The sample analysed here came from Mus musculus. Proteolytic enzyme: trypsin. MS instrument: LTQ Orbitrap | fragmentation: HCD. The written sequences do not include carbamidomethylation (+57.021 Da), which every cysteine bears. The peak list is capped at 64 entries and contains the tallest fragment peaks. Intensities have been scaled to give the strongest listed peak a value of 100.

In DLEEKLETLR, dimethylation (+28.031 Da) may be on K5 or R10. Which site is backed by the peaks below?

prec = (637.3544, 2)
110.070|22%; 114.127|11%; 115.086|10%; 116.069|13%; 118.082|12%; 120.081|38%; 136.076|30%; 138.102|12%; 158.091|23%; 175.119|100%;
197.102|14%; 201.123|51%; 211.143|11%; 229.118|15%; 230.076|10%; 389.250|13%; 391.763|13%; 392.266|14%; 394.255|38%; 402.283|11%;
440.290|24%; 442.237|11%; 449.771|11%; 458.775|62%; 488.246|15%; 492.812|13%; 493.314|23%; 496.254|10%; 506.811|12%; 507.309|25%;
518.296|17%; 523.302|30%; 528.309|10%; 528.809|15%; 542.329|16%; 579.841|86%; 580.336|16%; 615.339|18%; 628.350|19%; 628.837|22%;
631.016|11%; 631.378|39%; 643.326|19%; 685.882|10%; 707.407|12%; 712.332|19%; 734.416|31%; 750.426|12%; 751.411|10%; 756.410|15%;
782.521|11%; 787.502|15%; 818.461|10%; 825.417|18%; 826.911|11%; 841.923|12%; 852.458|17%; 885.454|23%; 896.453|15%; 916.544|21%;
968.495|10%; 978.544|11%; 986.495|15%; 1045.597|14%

It is K5, and not R10, that fits y1 at 175.119, y5 at 631.378 and b7 at 885.454. Modified at K5: DLEEK[Dimethyl]LETLR.

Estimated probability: 0.90
Peaks accounted for:
m/z 175.119: y1
m/z 389.250: y3
m/z 518.296: y4
m/z 631.378: y5
m/z 787.502: y6
m/z 394.255: y6++
m/z 916.544: y7
m/z 458.775: y7++
m/z 1045.597: y8
m/z 523.302: y8++
m/z 579.841: y9++
m/z 229.118: b2
m/z 643.326: b5
m/z 756.410: b6
m/z 885.454: b7
m/z 986.495: b8
m/z 158.091: y1-NH3
m/z 449.771: y7-H2O++
m/z 968.495: b8-H2O
m/z 201.123: a2
m/z 628.350: precursor-H2O++
m/z 628.837: precursor-NH3++